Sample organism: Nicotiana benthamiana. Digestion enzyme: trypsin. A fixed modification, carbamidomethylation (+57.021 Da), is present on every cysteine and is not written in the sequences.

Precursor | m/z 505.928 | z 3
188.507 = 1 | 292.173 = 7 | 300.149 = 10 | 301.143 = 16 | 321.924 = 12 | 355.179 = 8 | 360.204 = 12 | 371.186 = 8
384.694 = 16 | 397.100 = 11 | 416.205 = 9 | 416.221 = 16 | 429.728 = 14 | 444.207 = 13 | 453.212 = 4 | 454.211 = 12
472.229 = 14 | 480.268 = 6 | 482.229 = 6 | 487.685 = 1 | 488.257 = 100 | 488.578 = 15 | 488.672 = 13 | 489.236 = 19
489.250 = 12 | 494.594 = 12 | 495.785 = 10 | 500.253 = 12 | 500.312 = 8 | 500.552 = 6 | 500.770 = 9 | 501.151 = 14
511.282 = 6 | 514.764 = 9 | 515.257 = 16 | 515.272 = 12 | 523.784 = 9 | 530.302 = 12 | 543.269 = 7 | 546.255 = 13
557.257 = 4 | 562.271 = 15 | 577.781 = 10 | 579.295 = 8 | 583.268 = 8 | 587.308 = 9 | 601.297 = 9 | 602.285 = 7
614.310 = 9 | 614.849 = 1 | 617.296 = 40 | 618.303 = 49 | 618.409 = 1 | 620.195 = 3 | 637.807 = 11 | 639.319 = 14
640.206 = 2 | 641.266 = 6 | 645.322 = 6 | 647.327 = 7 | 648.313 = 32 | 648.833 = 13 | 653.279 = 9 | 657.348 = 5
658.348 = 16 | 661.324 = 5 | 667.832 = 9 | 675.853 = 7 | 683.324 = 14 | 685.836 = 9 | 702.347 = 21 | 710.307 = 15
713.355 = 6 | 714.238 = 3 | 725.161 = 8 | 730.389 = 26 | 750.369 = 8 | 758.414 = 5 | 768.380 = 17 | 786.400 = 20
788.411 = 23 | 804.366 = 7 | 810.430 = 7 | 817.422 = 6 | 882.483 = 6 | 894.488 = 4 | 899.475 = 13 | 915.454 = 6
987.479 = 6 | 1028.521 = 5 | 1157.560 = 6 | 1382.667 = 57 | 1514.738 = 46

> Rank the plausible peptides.
LKSAEEQLEQQGR
Assignment confidence: almost certain

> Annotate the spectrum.
y5-H2O(2+) 300.149
y3 360.204
b7-H2O(2+) 384.694
y7(2+) 429.728
y4 488.257
p-NH3(3+) 500.253
b5-H2O 511.282
b9(2+) 514.764
y5 617.296
y11(2+) 637.807
b6 658.348
y6-NH3 713.355
y6 730.389
b7-H2O 768.380
b7 786.400
b8 899.475
y8 987.479
b9 1028.521

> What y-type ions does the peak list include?
y3, y4, y5, y6, y7, y8 and y11.

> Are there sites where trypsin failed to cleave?
1; cleavage was missed after K2.